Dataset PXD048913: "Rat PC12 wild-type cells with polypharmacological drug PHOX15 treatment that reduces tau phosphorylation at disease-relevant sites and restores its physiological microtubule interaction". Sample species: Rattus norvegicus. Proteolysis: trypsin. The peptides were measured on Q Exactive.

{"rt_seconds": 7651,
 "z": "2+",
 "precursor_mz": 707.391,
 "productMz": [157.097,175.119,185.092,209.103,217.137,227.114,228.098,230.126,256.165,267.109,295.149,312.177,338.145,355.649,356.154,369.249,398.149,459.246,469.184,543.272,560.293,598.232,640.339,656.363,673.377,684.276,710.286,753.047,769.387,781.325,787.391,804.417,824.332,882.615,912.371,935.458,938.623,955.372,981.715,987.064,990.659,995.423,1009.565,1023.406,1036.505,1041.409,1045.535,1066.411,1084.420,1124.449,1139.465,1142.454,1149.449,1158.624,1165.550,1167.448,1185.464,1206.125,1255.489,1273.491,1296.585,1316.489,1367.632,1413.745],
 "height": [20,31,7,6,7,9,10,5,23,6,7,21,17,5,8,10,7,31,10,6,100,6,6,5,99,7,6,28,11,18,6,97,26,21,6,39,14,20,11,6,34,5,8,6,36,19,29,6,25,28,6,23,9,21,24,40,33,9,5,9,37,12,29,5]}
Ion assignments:
  640.339 y5
  769.387 y6 +E
  1045.535 y8 +YL
  1158.624 y9 +I
  157.097 b1 +[Carbamyl]-L
  256.165 b2 +V
  369.249 b3 +I
Interpretation: [Carbamyl]-LVIYLEHNLEK (0.30)